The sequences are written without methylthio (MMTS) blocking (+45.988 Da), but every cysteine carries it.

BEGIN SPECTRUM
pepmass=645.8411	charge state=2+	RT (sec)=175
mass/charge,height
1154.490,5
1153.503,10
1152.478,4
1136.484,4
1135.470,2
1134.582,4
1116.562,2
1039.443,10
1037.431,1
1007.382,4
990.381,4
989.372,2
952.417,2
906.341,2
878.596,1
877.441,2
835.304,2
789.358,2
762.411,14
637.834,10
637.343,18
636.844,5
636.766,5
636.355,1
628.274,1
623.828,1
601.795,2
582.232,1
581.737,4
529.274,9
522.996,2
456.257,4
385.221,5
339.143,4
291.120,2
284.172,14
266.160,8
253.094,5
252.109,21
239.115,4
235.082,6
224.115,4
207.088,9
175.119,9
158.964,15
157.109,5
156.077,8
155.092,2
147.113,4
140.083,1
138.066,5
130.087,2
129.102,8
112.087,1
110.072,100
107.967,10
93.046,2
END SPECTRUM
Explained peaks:
- R-17 immonium, 112.087
- y1-18, 157.109
- y1, 175.119
- b4, 529.274
- precursor-18^2+, 636.844
- y7, 762.411
- y8, 877.441
- b10, 1116.562
- y10, 1134.582
Peptide: RKEDSLTASQR
Chance of being right: 90%
Modified residues: none
Theoretical neutral mass: 1289.6688 Da
Mass error: -0.9 ppm
Intensity explained: 13%
Protein: Small EDRK-rich factor 1 (SERF1A, O75920)
Protein's organism: Homo sapiens
Observed mass: 1289.668 Da
Residues the ladder does not order: K2-E3, S5-Q10

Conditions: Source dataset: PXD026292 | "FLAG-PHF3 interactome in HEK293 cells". The sample analysed here came from Homo sapiens. Digestion protease: trypsin. Instrument used: Q Exactive. Fragmentation used: HCD.